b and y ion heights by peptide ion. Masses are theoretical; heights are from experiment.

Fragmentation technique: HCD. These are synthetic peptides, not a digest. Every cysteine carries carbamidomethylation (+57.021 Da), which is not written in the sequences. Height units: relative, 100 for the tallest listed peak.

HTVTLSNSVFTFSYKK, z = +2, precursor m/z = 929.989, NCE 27
```
mz:147.11 int:8 = y1
mz:239.11 int:100 = b2
mz:275.21 int:18 = y2
mz:338.18 int:20 = b3
mz:438.27 int:9 = y3
mz:439.23 int:15 = b4
mz:525.30 int:21 = y4
mz:552.31 int:14 = b5
mz:639.35 int:7 = b6
mz:672.37 int:11 = y5
mz:773.42 int:18 = y6
mz:840.42 int:9 = b8
mz:861.46 int:16 = y15^2+
mz:920.49 int:25 = y7
mz:939.49 int:13 = b9
mz:1086.56 int:7 = b10
mz:1106.59 int:12 = y9
mz:1187.61 int:7 = b11
mz:1220.63 int:19 = y10
mz:1307.66 int:50 = y11
mz:1334.67 int:7 = b12
mz:1420.75 int:20 = y12
mz:1521.79 int:34 = y13
mz:1620.86 int:45 = y14
mz:1721.91 int:9 = y15
```

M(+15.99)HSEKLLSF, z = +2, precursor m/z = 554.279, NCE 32
```
mz:166.09 int:54 = y1
mz:253.12 int:100 = y2
mz:285.10 int:53 = b2
mz:315.14 int:1 = b5^2+
mz:366.20 int:5 = y3
mz:368.72 int:1 = y6^2+
mz:371.68 int:17 = b6^2+
mz:372.13 int:11 = b3
mz:428.22 int:20 = b7^2+
mz:471.74 int:17 = b8^2+
mz:480.76 int:31 = y8^2+
mz:501.18 int:15 = b4
mz:607.38 int:6 = y5
mz:629.27 int:24 = b5
mz:736.42 int:8 = y6
mz:742.36 int:35 = b6
mz:823.46 int:36 = y7
mz:855.44 int:28 = b7
mz:942.47 int:6 = b8
mz:960.51 int:9 = y8
```

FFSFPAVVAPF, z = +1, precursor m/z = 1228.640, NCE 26
```
mz:263.14 int:16 = y2
mz:295.14 int:6 = b2
mz:334.18 int:8 = y3
mz:382.18 int:9 = b3
mz:433.24 int:4 = y4
mz:529.24 int:7 = b4
mz:626.30 int:5 = b5
mz:697.33 int:16 = b6
mz:700.40 int:48 = y7
mz:796.40 int:59 = b7
mz:847.47 int:11 = y8
mz:895.47 int:64 = b8
mz:934.50 int:5 = y9
mz:966.51 int:100 = b9
mz:1063.56 int:20 = b10
```

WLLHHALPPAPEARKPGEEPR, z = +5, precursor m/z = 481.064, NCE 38
```
mz:175.12 int:26 = y1
mz:272.17 int:87 = y2
mz:300.17 int:4 = b2
mz:344.19 int:4 = b5^2+
mz:347.19 int:5 = y9^3+
mz:379.71 int:9 = b6^2+
mz:401.21 int:9 = y3
mz:422.56 int:23 = y11^3+
mz:436.25 int:11 = b7^2+
mz:446.24 int:4 = y12^3+
mz:478.59 int:8 = y13^3+
mz:478.59 int:8 = b13^3+
mz:484.77 int:6 = y8^2+
mz:484.78 int:6 = b8^2+
mz:510.94 int:15 = y14^3+
mz:520.29 int:35 = y9^2+
mz:573.33 int:6 = b15^3+
mz:584.81 int:16 = y10^2+
mz:587.28 int:4 = y5
mz:633.33 int:100 = y11^2+
mz:668.85 int:26 = y12^2+
mz:684.33 int:15 = y6
mz:687.37 int:5 = b5
mz:717.38 int:62 = y13^2+
mz:717.39 int:62 = b13^2+
mz:758.41 int:7 = b6
mz:765.90 int:6 = y14^2+
mz:812.43 int:8 = y7
mz:871.49 int:4 = b7
```

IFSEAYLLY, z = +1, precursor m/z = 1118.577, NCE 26
```
mz:182.08 int:1 = y1
mz:261.16 int:5 = b2
mz:295.17 int:10 = y2
mz:348.19 int:26 = b3
mz:408.25 int:2 = y3
mz:477.23 int:16 = b4
mz:548.27 int:28 = b5
mz:571.31 int:6 = y4
mz:711.33 int:100 = b6
mz:771.39 int:1 = y6
mz:824.42 int:93 = b7
mz:858.42 int:1 = y7
mz:937.50 int:25 = b8
```

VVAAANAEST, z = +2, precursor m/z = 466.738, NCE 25
```
mz:120.07 int:100 = y1
mz:199.14 int:50 = b2
mz:207.10 int:78 = y2
mz:270.18 int:10 = b3
mz:597.34 int:22 = b7
mz:726.38 int:13 = b8
mz:813.41 int:40 = b9
```

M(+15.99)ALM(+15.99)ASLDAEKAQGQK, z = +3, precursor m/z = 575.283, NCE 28
```
mz:147.11 int:11 = y1
mz:219.08 int:60 = b2
mz:275.17 int:2 = y2
mz:330.20 int:7 = y6^2+
mz:332.16 int:38 = b3
mz:394.72 int:3 = y7^2+
mz:430.24 int:22 = y8^2+
mz:460.25 int:6 = y4
mz:479.20 int:7 = b4
mz:487.75 int:9 = y9^2+
mz:531.29 int:17 = y5
mz:544.29 int:10 = y10^2+
mz:550.24 int:4 = b5
mz:587.81 int:38 = y11^2+
mz:623.33 int:61 = y12^2+
mz:632.80 int:1 = b12^2+
mz:637.27 int:3 = b6
mz:659.38 int:10 = y6
mz:696.84 int:100 = y13^2+
mz:725.34 int:1 = b14^2+
mz:750.35 int:1 = b7
mz:753.39 int:76 = y14^2+
mz:788.43 int:6 = y7
mz:788.90 int:24 = y15^2+
mz:859.46 int:8 = y8
mz:865.38 int:3 = b8
mz:936.42 int:1 = b9
mz:974.49 int:9 = y9
mz:1065.46 int:1 = b10
mz:1087.57 int:3 = y10
mz:1174.61 int:4 = y11
mz:1245.64 int:4 = y12
```

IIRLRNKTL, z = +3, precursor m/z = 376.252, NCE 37
```
mz:132.10 int:57 = y1
mz:227.18 int:15 = b2
mz:233.15 int:15 = y2
mz:326.73 int:41 = b5^2+
mz:361.24 int:19 = y3
mz:383.28 int:30 = b3
mz:383.76 int:47 = b6^2+
mz:447.80 int:100 = b7^2+
mz:450.79 int:28 = y7^2+
mz:496.36 int:7 = b4
mz:498.33 int:12 = b8^2+
mz:507.33 int:88 = y8^2+
mz:631.39 int:13 = y5
mz:744.47 int:10 = y6
mz:766.50 int:19 = b6
```

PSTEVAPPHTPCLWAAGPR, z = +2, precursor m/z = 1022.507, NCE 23
```
mz:329.19 int:3 = y3
mz:415.18 int:9 = b4
mz:514.25 int:14 = b5
mz:514.26 int:14 = y9^2+
mz:585.29 int:59 = b6
mz:682.34 int:12 = b7
mz:730.37 int:100 = y13^2+
mz:765.89 int:18 = y14^2+
mz:815.42 int:3 = y15^2+
mz:916.45 int:10 = b9
mz:1017.50 int:20 = b10
mz:1027.51 int:29 = y9
mz:1128.56 int:13 = y10
mz:1362.67 int:5 = y12
mz:1459.73 int:58 = y13
mz:1530.76 int:4 = y14
```

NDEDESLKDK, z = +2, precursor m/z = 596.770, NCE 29
```
mz:147.11 int:44 = y1
mz:230.08 int:77 = b2
mz:262.14 int:39 = y2
mz:359.12 int:19 = b3
mz:390.23 int:25 = y3
mz:474.15 int:16 = b4
mz:482.24 int:21 = y8^2+
mz:503.32 int:8 = y4
mz:539.75 int:47 = y9^2+
mz:590.35 int:37 = y5
mz:719.39 int:42 = y6
mz:834.42 int:83 = y7
mz:963.46 int:100 = y8
mz:1078.49 int:22 = y9
```

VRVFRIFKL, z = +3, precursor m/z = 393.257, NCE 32
```
mz:132.10 int:59 = y1
mz:256.18 int:9 = b2
mz:260.20 int:7 = y2
mz:329.71 int:95 = b5^2+
mz:355.25 int:5 = b3
mz:386.25 int:25 = b6^2+
mz:407.27 int:4 = y3
mz:459.79 int:44 = b7^2+
mz:502.31 int:9 = b4
mz:523.83 int:100 = b8^2+
mz:658.41 int:5 = b5
```

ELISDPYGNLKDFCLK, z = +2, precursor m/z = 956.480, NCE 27
```
mz:147.11 int:9 = y1
mz:243.13 int:46 = b2
mz:260.20 int:9 = y2
mz:356.22 int:14 = b3
mz:420.23 int:8 = y3
mz:443.25 int:4 = b4
mz:558.28 int:13 = b5
mz:567.30 int:18 = y4
mz:677.84 int:100 = y11^2+
mz:682.32 int:9 = y5
mz:735.36 int:10 = y12^2+
mz:778.87 int:41 = y13^2+
mz:810.42 int:11 = y6
mz:818.39 int:4 = b7
mz:826.88 int:3 = b14^2+
mz:835.42 int:41 = y14^2+
mz:891.96 int:8 = y15^2+
mz:923.50 int:9 = y7
mz:1037.54 int:5 = y8
mz:1094.57 int:16 = y9
mz:1102.54 int:4 = b10
mz:1257.63 int:7 = y10
mz:1345.66 int:6 = b12
mz:1354.68 int:81 = y11
mz:1469.71 int:13 = y12
mz:1556.74 int:19 = y13
```

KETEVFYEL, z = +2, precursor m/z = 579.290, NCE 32
```
mz:132.10 int:67 = y1
mz:258.14 int:14 = b2
mz:261.14 int:9 = y2
mz:359.19 int:11 = b3
mz:488.24 int:13 = b4
mz:587.30 int:47 = b5
mz:734.37 int:100 = b6
mz:897.44 int:54 = b7
mz:1026.48 int:26 = b8
```

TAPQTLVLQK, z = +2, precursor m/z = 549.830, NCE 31
```
mz:147.11 int:21 = y1
mz:173.09 int:27 = b2
mz:270.14 int:10 = b3
mz:275.17 int:11 = y2
mz:388.26 int:7 = y3
mz:415.26 int:1 = y7^2+
mz:463.79 int:100 = y8^2+
mz:487.32 int:4 = y4
mz:499.31 int:1 = y9^2+
mz:600.41 int:5 = y5
mz:701.46 int:27 = y6
mz:829.51 int:11 = y7
mz:926.57 int:20 = y8
```